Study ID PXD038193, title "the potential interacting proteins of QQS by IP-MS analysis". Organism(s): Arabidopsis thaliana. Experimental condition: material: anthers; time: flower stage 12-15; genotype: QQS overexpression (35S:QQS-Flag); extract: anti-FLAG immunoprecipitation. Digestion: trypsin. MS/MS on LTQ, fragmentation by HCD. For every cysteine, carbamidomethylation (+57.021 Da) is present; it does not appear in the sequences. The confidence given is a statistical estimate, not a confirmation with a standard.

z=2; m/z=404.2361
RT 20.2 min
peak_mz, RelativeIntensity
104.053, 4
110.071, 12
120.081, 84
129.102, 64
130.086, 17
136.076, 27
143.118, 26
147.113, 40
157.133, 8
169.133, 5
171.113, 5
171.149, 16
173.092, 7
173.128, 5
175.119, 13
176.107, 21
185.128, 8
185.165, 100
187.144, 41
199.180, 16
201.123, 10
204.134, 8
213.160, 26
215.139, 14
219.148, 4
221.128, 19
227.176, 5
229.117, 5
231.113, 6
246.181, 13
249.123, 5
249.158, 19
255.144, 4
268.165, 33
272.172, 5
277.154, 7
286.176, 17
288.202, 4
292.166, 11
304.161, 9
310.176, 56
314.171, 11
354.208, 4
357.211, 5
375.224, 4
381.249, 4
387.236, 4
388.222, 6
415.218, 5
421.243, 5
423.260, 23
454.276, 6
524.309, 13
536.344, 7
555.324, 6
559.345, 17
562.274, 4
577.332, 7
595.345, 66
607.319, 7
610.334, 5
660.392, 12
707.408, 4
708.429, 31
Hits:
1. FTAIEVK (confidence 0.90)
Formula: C38H62N8O11
Calculated monoisotopic mass: 806.4538 Da
Precursor error: +4.8 ppm
Intensity explained: 34%
Bond coverage: 5 of 6
Interpreted peaks: 120.081 = immonium F, 129.102 = y1-H2O, 130.086 = y1-NH3, 147.113 = y1, 221.128 = a2, 231.113 = b2-H2O, 246.181 = y2, 249.123 = b2, 268.165 = TAI-H2O internal, 286.176 = TAI internal, 292.166 = a3, 314.171 = AIE internal, 357.211 = y3-H2O, 375.224 = y3, 415.218 = TAIE internal, 559.345 = y5, 660.392 = y6